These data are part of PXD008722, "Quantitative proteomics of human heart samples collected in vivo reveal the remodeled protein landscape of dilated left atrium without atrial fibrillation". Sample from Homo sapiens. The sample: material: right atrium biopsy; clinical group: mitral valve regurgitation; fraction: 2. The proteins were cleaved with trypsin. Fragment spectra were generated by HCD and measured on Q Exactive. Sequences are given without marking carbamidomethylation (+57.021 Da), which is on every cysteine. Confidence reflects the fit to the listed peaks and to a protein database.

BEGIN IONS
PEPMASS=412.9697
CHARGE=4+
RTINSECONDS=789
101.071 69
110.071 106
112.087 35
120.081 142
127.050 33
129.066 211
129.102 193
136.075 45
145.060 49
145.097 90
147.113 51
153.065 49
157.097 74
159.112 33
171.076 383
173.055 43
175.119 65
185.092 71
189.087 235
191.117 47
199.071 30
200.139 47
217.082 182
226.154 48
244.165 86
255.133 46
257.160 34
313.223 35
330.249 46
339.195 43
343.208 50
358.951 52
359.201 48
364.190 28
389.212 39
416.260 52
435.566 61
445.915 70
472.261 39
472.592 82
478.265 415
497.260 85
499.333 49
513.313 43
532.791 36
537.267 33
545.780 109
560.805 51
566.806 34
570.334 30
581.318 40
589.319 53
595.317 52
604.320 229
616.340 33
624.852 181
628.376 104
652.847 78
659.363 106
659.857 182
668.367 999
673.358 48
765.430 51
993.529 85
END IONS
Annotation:
110.071 immonium H
112.087 immonium R-NH3
129.102 y1-H2O
147.113 y1
157.097 internal-PS-CO
185.092 internal-PS
189.087 a2
199.071 b2-H2O
217.082 b2
226.154 y2-H2O
244.165 y2
343.208 internal-SVR
358.951 y12++++
359.201 y12++++ 13C
445.915 y11+++
478.265 y12+++
499.333 y4
566.806 y9-NH3++
616.340 y10-NH3++
624.852 y10++
628.376 y5
659.363 y11-H2O++
659.857 y11-NH3++
668.367 y11++
765.430 y6
993.529 y8
First choice: TDPSVRPMHERVPK - 99%
Modifications: none | Error: -1.1 ppm | Matched intensity: 57% | Bonds covered: 9 of 13 | Protein: OCIA domain-containing protein 1 (OCIAD1, Q9NX40) | Position in protein: 218-231 | Observed mass: 1647.850 Da | Order not shown by the fragments: T1-D2, V5-R6, P7-M8, R11-V12